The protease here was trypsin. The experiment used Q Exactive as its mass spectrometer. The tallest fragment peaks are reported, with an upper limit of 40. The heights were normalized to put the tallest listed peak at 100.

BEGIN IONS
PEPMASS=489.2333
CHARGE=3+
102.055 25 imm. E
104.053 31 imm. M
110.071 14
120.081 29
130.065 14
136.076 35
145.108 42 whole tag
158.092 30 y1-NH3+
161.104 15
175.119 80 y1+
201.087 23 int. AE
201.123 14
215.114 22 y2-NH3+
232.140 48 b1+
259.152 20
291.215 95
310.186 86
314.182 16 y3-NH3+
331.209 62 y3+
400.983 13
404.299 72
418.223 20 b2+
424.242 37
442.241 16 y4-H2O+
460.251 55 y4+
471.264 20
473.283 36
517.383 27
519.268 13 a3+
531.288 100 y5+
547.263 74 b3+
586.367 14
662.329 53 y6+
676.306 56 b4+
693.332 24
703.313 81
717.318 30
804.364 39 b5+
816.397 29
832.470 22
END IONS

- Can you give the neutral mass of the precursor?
  Computed: 1464.678 Da. Method: (m/z − 1.00728) × 3.

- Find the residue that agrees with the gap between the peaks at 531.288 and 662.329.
  The spacing comes out at 131.041. That corresponds to methionine (M), residue mass 131.040.

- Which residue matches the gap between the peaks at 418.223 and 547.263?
  The gap amounts to 129.040; the matching residue is glutamate (E) at residue mass 129.043.

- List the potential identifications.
  (+144.10)-SWEEQMAEVGR, probability 0.99

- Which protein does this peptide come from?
  Transcription factor A, mitochondrial (Tfam, P40630), residues 216 to 226.

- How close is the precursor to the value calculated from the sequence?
  The expected m/z is 489.2336, making the error -0.6 ppm.